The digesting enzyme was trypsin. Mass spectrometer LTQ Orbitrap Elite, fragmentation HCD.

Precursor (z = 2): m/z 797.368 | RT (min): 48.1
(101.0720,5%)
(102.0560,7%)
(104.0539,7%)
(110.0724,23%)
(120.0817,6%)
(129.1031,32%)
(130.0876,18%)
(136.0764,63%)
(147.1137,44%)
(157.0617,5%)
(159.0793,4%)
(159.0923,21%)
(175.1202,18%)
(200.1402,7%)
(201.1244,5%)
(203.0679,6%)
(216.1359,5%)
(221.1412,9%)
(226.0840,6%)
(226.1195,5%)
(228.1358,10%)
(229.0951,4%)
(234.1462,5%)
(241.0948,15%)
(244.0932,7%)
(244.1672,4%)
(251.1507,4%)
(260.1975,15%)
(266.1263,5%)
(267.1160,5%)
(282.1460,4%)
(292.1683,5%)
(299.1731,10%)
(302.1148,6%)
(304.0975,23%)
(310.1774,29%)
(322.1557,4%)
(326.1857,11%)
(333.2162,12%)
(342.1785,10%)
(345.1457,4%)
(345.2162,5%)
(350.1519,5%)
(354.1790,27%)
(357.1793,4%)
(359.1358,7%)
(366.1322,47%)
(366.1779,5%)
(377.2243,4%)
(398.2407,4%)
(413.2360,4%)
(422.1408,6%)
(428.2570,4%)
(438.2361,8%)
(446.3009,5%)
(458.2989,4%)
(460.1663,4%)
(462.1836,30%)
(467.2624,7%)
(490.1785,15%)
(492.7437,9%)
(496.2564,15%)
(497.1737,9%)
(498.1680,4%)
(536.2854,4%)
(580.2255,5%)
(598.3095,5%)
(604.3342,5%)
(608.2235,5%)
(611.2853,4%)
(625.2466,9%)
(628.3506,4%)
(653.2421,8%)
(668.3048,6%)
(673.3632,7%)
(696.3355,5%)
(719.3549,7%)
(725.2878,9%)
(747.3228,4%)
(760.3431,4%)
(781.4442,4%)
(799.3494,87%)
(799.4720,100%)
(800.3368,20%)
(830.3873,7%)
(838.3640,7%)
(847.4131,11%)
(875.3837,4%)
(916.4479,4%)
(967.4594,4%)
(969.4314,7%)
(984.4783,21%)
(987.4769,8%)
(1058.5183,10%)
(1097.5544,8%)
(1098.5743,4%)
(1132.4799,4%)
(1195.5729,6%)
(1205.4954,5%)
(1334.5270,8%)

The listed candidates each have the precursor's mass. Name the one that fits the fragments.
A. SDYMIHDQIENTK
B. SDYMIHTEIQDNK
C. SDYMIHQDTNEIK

Answer: C

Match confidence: 0.99
Peaks accounted for:
m/z 147.11: y1
m/z 260.20: y2
m/z 604.33: y5
m/z 719.35: y6
m/z 847.41: y7
m/z 984.48: y8
m/z 492.74: y8(2+)
m/z 1097.55: y9
m/z 696.34: y11(2+)
m/z 203.07: b2
m/z 366.13: b3
m/z 497.17: b4
m/z 747.32: b6
m/z 875.38: b7
m/z 1205.50: b10
m/z 1334.53: b11
m/z 129.10: y1-18
m/z 130.09: y1-17
m/z 830.39: y7-17
m/z 967.46: y8-17
m/z 357.18: internal-NEI
m/z 460.17: internal-DTNE
m/z 101.07: imm Q
m/z 102.06: imm E
m/z 104.05: imm M
m/z 110.07: imm H
m/z 136.08: imm Y